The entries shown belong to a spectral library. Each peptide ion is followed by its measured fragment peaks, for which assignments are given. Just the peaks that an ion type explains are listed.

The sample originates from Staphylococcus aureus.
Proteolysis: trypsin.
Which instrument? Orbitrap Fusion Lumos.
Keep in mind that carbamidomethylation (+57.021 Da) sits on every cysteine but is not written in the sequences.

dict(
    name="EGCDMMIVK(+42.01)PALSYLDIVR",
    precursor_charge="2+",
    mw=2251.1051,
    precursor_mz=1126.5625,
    MZ=[143.118, 175.119, 387.273, 444.122, 462.132, 575.163, 593.173, 706.205, 724.214, 819.288, 837.301, 865.483, 978.574, 1049.605, 1146.660, 1298.746, 1316.764, 1415.833, 1528.919, 1659.953],
    y=[2, 2, 3, 6, 2, 8, 3, 5, 7, 2, 4, 4, 2, 3, 100, 3, 46, 58, 29, 8],
    ann=["K(ac) immonium", "y1", "y3", "b4-H2O", "b4", "b5-H2O", "b5", "b6-H2O", "b6", "b7-H2O", "b7", "y7", "y8", "y9", "y10", "y11-H2O", "y11", "y12", "y13", "y14"]
)
Match probability: 90%

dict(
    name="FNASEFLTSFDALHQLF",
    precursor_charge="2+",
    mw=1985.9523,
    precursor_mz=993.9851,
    MZ=[120.080, 166.086, 245.092, 262.118, 266.124, 333.156, 364.152, 379.208, 402.173, 420.187, 531.221, 544.288, 549.231, 657.367, 679.277, 696.301, 728.408, 792.362, 809.390, 825.427, 843.436, 990.504, 1077.537, 1160.575, 1161.567, 1178.583, 1273.654, 1291.664, 1438.735, 1549.769, 1567.776, 1568.769, 1654.805, 1725.847],
    y=[20, 11, 7, 54, 9, 28, 8, 9, 10, 6, 10, 48, 10, 9, 7, 10, 15, 8, 7, 8, 18, 17, 48, 17, 19, 100, 24, 58, 68, 8, 10, 15, 40, 7],
    ann=["F immonium", "y1", "b2-NH3", "b2", "int(HQ)", "b3", "int(SEF)", "int(LHQ)", "b4-H2O", "b4", "b5-H2O", "y4", "b5", "y5", "b6-NH3", "b6", "y6", "b7-NH3", "b7", "y7-H2O", "y7", "y8", "y9", "y10-H2O", "y10-NH3", "y10", "y11-H2O", "y11", "y12", "y13-H2O", "y13", "y13+i", "y14", "y15"]
)
Match probability: 99%